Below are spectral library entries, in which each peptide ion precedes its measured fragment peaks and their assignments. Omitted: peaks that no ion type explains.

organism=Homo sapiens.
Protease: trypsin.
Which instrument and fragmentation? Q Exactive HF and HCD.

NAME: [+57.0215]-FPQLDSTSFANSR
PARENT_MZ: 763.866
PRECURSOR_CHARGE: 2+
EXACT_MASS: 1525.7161
# M/Z,Abund,label
120.081,0.49,immonium F
175.119,0.52,y1
177.103,1.00,a1
226.119,0.51,PQ internal
262.151,0.12,y2
274.155,0.16,a2
339.204,0.13,PQL internal
430.207,0.14,b3
454.230,0.12,PQLD internal
594.301,0.11,y5
604.287,0.12,y11-H2O^2
653.311,0.14,y12-NH3^2
658.320,0.12,b5
661.820,0.50,y12^2
681.332,0.21,y6
782.380,0.25,y7
869.411,0.64,y8
984.439,0.92,y9
1097.522,0.86,y10
1208.558,0.20,y11-NH3
1225.582,0.52,y11
1322.638,0.48,y12
Confidence in the match: 0.85